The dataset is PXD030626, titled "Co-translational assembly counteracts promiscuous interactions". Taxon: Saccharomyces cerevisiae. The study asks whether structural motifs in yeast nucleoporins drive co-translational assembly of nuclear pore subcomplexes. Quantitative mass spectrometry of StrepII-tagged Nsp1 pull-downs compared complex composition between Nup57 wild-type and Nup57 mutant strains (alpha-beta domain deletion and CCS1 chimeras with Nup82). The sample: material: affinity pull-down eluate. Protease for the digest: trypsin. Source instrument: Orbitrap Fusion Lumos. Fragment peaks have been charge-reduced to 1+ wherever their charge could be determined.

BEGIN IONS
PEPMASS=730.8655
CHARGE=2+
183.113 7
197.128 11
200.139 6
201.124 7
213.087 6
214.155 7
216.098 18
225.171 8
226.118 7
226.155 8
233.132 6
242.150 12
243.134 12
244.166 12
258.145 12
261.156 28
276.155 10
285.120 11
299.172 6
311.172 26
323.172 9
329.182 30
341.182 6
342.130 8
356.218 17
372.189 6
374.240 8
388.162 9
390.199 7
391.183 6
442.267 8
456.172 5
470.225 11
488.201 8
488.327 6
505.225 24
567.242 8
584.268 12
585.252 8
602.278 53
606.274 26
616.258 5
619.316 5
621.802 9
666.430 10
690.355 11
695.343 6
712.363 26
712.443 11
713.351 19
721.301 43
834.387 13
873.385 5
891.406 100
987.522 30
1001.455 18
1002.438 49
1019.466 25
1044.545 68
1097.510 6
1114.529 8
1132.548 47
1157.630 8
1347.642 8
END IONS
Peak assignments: 183.113: b2-H2O, 201.124: b2, 214.155: internal QL-CO, 216.098: internal SQ, 242.150: internal QL, 258.145: y2-H2O, 276.155: y2, 299.172: internal LQG, 311.172: b3-H2O, 329.182: b3, 391.183: y3, 442.267: b4, 488.201: y4-NH3, 505.225: y4, 606.274: y5, 621.802: y11-H2O++, 721.301: y6, 834.387: y7, 891.406: y8, 1001.455: y9-H2O, 1002.438: y9-NH3, 1019.466: y9, 1114.529: y10-H2O, 1132.548: y10, 1347.642: y12
Match: ISQLQGIDTNDEK
Probability correct: 0.99
Other contenders: none
Modified residues: none
Molecular formula: C60H101N17O25
Theoretical neutral mass: 1459.7155 Da
Intensity explained: 51%
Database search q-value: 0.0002
From protein: Exocyst complex component SEC3 (SEC3, P33332)
Organism: Saccharomyces cerevisiae
Observed mass: 1459.716 Da
Order taken from the database: E12-K13